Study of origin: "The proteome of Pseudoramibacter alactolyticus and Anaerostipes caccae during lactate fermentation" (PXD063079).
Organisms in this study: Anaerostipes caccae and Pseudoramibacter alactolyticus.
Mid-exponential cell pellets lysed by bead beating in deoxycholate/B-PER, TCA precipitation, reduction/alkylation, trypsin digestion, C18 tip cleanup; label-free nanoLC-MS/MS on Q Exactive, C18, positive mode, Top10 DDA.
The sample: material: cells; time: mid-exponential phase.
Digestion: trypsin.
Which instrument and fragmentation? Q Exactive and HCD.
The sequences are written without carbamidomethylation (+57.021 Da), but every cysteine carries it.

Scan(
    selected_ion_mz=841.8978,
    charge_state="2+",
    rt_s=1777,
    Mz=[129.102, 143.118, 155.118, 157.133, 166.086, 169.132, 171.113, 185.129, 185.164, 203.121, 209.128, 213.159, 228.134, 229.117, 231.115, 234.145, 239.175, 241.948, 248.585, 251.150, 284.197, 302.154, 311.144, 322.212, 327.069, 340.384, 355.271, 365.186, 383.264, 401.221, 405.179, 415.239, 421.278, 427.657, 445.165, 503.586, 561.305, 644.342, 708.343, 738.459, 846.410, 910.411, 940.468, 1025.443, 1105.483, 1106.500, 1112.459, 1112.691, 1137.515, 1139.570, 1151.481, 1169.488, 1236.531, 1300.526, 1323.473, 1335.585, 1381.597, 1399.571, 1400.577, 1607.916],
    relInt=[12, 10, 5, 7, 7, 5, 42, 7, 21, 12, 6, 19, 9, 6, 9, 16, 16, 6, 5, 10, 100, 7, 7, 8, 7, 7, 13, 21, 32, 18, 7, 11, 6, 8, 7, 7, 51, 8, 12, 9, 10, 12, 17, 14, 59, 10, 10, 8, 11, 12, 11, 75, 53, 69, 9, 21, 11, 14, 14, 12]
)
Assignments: y_2 234.145; y_3 365.186; y_5 561.305; y_6 708.343; y_8 910.411; y_9 1025.443; y_10 1112.459; y_11 1169.488; y_12 1300.526; y_13 1399.571; b_2 171.113; b_3 284.197; b_4 383.264; y_1-18 129.102; y_6-64 644.342; y_8-64 846.410; y_11-64 1105.483; y_11-18 1151.481; y_12-64 1236.531; y_13-64 1335.585; y_13-18 1381.597; a_2 143.118; a_4 355.271; internal AI-28 157.133; internal AI 185.129; internal IV-28 185.164; internal VM-28 203.121; internal IV 213.159; internal VM 231.115; internal IVMG 401.221; internal AIVM 415.239; y_13 M+1 1400.577
Peptide call: VAIVMGSDSDM[Oxidation]PVMSK
Certainty: firm
Theoretical neutral mass: 1681.7725 Da
Precursor mass error: +5.1 ppm
Share of listed intensity explained: 77%
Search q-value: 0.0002
Protein: N5-carboxyaminoimidazole ribonucleotide mutase (purE, B0MGQ1)
Observed mass: 1681.781 Da